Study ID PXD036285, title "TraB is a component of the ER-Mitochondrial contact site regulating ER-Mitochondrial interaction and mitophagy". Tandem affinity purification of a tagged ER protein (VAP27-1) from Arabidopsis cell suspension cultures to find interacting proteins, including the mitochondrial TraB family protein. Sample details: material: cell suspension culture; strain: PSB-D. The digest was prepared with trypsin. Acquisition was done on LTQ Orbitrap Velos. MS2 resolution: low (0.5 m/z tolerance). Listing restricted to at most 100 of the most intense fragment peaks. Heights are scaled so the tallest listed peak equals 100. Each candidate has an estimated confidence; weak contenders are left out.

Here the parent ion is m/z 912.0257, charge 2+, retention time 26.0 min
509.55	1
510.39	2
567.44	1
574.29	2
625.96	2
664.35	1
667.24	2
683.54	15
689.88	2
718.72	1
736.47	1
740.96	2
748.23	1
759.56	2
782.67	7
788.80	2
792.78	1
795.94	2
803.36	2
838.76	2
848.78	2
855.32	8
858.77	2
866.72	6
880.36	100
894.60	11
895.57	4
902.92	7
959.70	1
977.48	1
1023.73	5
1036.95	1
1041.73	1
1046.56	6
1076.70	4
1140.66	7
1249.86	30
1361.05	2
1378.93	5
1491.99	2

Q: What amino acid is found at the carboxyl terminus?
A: R (arginine).

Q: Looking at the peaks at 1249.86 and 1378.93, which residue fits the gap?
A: The observed gap, 129.07, agrees with the residue mass of glutamate (E), 129.04.

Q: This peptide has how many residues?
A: Residues: 16.

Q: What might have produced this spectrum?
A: {"M[+15.9949]ALIEPEKLVPALQVR": "confident"}

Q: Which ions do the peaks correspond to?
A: {"683.54": "y6", "782.67": "y7", "803.36": "y14^2", "838.76": "y15^2", "1140.66": "b10", "1249.86": "y11", "1378.93": "y12"}

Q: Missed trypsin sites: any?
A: 1 in total, after K8.

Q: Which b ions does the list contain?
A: b10.

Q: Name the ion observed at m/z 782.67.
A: It is y7 at m/z 782.67: the last 7 residues (VPALQVR), charge 1+.